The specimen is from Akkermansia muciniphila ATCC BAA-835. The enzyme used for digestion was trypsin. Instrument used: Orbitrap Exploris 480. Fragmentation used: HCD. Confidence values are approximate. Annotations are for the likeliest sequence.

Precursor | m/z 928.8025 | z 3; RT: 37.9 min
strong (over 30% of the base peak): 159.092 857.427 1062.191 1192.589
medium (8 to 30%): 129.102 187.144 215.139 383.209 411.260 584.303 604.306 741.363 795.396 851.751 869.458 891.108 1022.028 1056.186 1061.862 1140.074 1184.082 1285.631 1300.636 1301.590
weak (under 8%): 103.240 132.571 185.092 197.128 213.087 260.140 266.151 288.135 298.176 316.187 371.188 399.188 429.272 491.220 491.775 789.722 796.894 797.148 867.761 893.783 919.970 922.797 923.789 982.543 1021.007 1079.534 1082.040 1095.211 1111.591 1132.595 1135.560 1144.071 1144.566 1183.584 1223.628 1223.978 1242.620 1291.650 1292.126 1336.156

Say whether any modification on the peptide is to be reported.
No, nothing to report.

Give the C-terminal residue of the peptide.
Serine [S].

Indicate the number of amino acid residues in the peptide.
The peptide has 23 residues.

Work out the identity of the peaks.
y4 (491.22); y5 +L (604.31); y6 +H (741.36); y6(2+) (371.19); y7 +K (869.46); y8 +L (982.54); y8(2+) (491.78); y9 +E (1111.59); y10 +M (1242.62); y17(2+) (1022.03); y18(2+) +D (1079.53); y19(2+) +E (1144.07); y20(2+) +P (1192.59); y20(3+) (795.40); y21(2+) +W (1285.63); y21(3+) (857.43); y22(2+) +T (1336.16); y22(3+) (891.11); b2 +IT (215.14); y19-NH3(2+) (1135.56); y20-H2O(2+) (1183.58); y20-NH3(2+) (1184.08); b2-H2O (197.13); b3-H2O (383.21); b18-H2O(2+) (1082.04); a2 (187.14); parent-H2O(3+) (922.80); TW-CO internal (260.14); TW internal (288.14); imm W (159.09); y19(2+)+i (1144.57)

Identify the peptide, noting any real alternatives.
ITWPEDISRAEMLMELKHLRNDS
Match probability: 99%
Runners-up: none in contention